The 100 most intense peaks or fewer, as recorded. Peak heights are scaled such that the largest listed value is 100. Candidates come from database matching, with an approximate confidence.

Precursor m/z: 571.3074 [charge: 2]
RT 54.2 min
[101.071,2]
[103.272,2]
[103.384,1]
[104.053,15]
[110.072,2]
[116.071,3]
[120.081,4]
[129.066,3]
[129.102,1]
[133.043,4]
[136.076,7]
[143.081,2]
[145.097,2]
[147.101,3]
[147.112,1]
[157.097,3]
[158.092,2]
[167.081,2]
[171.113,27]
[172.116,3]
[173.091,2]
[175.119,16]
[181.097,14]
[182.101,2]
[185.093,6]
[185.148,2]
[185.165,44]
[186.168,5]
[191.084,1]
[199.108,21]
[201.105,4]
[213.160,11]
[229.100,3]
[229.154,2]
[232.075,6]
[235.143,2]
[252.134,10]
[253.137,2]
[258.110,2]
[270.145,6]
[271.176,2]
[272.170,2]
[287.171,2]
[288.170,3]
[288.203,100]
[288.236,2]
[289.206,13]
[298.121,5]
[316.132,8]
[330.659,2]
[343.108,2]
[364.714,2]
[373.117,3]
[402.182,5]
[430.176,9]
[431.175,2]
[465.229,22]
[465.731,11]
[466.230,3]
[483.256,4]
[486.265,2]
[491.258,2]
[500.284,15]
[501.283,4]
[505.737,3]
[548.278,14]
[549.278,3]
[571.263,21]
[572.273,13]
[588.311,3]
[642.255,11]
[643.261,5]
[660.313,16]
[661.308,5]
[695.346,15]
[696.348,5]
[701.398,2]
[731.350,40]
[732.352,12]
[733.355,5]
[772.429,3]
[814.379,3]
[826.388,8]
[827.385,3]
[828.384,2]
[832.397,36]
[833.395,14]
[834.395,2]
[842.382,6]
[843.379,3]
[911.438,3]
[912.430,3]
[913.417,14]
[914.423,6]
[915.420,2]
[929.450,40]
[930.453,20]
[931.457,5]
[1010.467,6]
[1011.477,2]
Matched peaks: 133.043 imm(C(cam)); 145.097 int. TA-CO; 158.092 y1-NH3; 171.113 int. PT-CO; 172.116 int. PT-CO M+1; 173.091 int. TA; 175.119 y1; 181.097 int. PT-H2O; 182.101 int. PT-H2O M+1; 185.165 a2; 186.168 a2 M+1; 199.108 int. PT; 213.160 b2; 232.075 int. AC[Carbamidomethyl]; 252.134 int. PTA-H2O; 253.137 int. PTA-H2O M+1; 270.145 int. PTA; 271.176 y2-NH3; 288.203 y2; 289.206 y2 M+1; 330.659 y5 2+; 373.117 int. C[Carbamidomethyl]PD; 430.176 int. PTAC[Carbamidomethyl]; 431.175 int. PTAC[Carbamidomethyl] M+1; 465.229 y8 2+; 465.731 y8 2+ M+1; 466.230 y8 2+ M+2; 483.256 y4-NH3; 500.284 y4; 501.283 y4 M+1; 642.255 int. PTAC[Carbamidomethyl]PD; 643.261 int. PTAC[Carbamidomethyl]PD M+1; 660.313 y5; 731.350 y6; 732.352 y6 M+1; 733.355 y6 M+2; 814.379 y7-H2O; 832.397 y7; 833.395 y7 M+1; 834.395 y7 M+2; 911.438 y8-H2O; 912.430 y8-NH3; 929.450 y8; 930.453 y8 M+1; 931.457 y8 M+2
Rank 1: VLPTAC[Carbamidomethyl]PDIR (confidence 99%)
Modifications: carbamidomethylation on C6 | Calculated monoisotopic mass: 1140.5961 Da | Matched intensity: 70% | From protein: Flagellar associated protein (CHLRE_09g397993v5, A0A2K3DES5) | Location: 248-257 | Residues the ladder does not order: V1-L2, P7-D8
Likely also present: MPSMFGGTGTR/2 at m/z 571.26, with 229.100 b2; 316.132 b3; 491.258 y5; 548.278 y6; 695.346 y7; 826.388 y8; 913.417 y9; 1010.467 y10

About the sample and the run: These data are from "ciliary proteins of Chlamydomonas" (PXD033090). Species sampled: Chlamydomonas reinhardtii. Experimental condition: strain: 21gr (CC-1690, mt+); genotype: wild type; material: cilia. Digestion: trypsin. Acquisition: HCD on Q Exactive HF.